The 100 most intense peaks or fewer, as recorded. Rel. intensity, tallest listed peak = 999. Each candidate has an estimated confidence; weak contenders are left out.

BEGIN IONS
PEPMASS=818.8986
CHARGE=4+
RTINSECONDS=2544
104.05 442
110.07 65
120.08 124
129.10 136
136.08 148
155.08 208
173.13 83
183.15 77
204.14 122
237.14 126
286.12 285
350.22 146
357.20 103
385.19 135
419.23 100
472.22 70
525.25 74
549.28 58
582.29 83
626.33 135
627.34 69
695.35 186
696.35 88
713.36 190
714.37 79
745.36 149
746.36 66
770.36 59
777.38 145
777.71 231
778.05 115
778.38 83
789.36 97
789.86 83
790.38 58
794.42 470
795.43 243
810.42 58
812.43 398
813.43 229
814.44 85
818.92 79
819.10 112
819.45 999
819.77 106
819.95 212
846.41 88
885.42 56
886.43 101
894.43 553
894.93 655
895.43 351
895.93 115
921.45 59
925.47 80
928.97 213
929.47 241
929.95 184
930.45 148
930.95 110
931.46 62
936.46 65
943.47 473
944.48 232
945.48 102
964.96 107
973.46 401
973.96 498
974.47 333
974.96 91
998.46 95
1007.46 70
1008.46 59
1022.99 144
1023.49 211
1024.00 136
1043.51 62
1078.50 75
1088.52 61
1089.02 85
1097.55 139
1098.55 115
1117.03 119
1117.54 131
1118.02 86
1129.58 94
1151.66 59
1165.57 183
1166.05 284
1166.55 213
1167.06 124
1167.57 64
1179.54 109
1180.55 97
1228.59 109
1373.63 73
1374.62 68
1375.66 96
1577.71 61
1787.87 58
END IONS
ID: VHIFESVMPGMVSAPLGFGHTAFDYYSQGK (confidence 99%)
Intensity explained: 72%; Cleavages seen: 21 of 29; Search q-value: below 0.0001; Protein: Molybdopterin oxidoreductase (C3Y92_08225, A0A4P6HJE4); Location: 658-687; Precursor neutral mass: 3271.565 Da
Marked peaks:
immonium M	104.05
immonium H	110.07
immonium F	120.08
y1-H2O	129.10
immonium Y	136.08
int(PG)	155.08
y2	204.14
b2	237.14
int(MPG)	286.12
b3	350.22
int(VMPG)	385.19
y4	419.23
int(PGMVS)	472.22
b10^2	549.28
y5	582.29
b5	626.33
b5 isotope	627.34
b6-H2O	695.35
b6-H2O isotope	696.35
b6	713.36
b6 isotope	714.37
y6	745.36
y6 isotope	746.36
y22^3	777.38
y14^2	789.36
y14^2 isotope	789.86
b7-H2O	794.42
b7-H2O isotope	795.43
b7	812.43
b7 isotope	813.43
b7 2nd isotope	814.44
y16-H2O^2	885.42
y16^2	894.43
y16^2 isotope	894.93
y16^2 2nd isotope	895.43
y16^2 3rd isotope	895.93
b8-H2O	925.47
y17^2	929.95
y17^2 isotope	930.45
y17^2 2nd isotope	930.95
y17^2 3rd isotope	931.46
b8	943.47
b8 isotope	944.48
b8 2nd isotope	945.48
y18-NH3^2	964.96
y18^2	973.46
y18^2 isotope	973.96
y18^2 2nd isotope	974.47
y8	1007.46
y8 isotope	1008.46
y19^2	1022.99
y19^2 isotope	1023.49
y19^2 2nd isotope	1024.00
y9	1078.50
y20^2	1088.52
y20^2 isotope	1089.02
b10	1097.55
b10 isotope	1098.55
y21^2	1117.03
y21^2 isotope	1117.54
y22^2	1165.57
y10	1179.54
y10 isotope	1180.55
b11	1228.59
y12	1373.63
y14	1577.71
y16	1787.87

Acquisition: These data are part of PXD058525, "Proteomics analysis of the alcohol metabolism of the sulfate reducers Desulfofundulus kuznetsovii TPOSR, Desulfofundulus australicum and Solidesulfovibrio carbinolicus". The sample: material: cells; genotype: wild type; treatment: electron donor: methanol; dose: 20 mM; medium: sulfate basal medium with cobalt and vitamin B12; time: mid-exponential phase. Proteins were cut into peptides with trypsin. Note that the data were acquired on Orbitrap Exploris 480 with HCD fragmentation.